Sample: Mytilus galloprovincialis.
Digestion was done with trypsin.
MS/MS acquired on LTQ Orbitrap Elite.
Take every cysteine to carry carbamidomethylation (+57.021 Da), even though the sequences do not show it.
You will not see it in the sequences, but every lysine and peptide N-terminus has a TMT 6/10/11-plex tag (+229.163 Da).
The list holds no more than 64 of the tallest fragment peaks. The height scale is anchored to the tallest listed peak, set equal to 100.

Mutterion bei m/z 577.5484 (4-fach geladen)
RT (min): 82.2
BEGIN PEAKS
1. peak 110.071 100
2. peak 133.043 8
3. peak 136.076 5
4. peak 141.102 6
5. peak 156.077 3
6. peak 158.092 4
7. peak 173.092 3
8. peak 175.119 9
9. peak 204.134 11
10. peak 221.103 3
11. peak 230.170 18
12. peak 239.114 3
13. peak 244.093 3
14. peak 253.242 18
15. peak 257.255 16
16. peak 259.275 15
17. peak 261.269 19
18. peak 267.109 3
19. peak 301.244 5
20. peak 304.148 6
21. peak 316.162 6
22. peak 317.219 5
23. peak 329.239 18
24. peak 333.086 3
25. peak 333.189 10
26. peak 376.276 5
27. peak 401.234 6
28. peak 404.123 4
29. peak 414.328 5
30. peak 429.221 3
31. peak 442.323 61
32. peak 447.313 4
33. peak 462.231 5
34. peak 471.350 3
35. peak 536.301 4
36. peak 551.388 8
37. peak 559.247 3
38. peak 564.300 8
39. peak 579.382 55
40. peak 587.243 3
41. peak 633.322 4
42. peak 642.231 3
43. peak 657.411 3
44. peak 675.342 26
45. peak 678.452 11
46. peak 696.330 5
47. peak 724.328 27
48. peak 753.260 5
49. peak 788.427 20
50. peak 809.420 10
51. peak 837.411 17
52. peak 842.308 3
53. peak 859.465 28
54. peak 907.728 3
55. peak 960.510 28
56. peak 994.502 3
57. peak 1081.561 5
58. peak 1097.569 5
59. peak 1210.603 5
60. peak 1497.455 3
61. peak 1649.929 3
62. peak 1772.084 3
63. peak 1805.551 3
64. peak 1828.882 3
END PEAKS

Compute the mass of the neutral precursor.
From (m/z − 1.00728) × 4 we get 2306.164 Da.

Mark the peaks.
175.12 -> y1+ +R; 333.19 -> y3+ +TG; 462.23 -> y4+ +E; 675.34 -> y6+ +VN; 788.43 -> y7+ +I; 859.47 -> y8+ +A; 960.51 -> y9+ +T; 1097.57 -> y10+ +H; 329.24 -> b1+ +V; 442.32 -> b2+ +L; 579.38 -> b3+ +H; 678.45 -> b4+ +V; 1081.56 -> b8+; 1210.60 -> b9+ +E; 158.09 -> y1-NH3+; 316.16 -> y3-NH3+; 559.25 -> y5-NH3+; 301.24 -> a1+; 414.33 -> a2+; 551.39 -> a3+; 173.09 -> internal TA; 221.10 -> internal HT-H2O; 239.11 -> internal HT; 244.09 -> internal NE; 267.11 -> internal EH; 333.09 -> internal CGD; 404.12 -> internal ACGD; 110.07 -> immonium H; 133.04 -> immonium C(cam); 230.17 -> tag ion

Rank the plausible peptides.
VLHVACGDEHTAIVNETGR
Probability: 0.99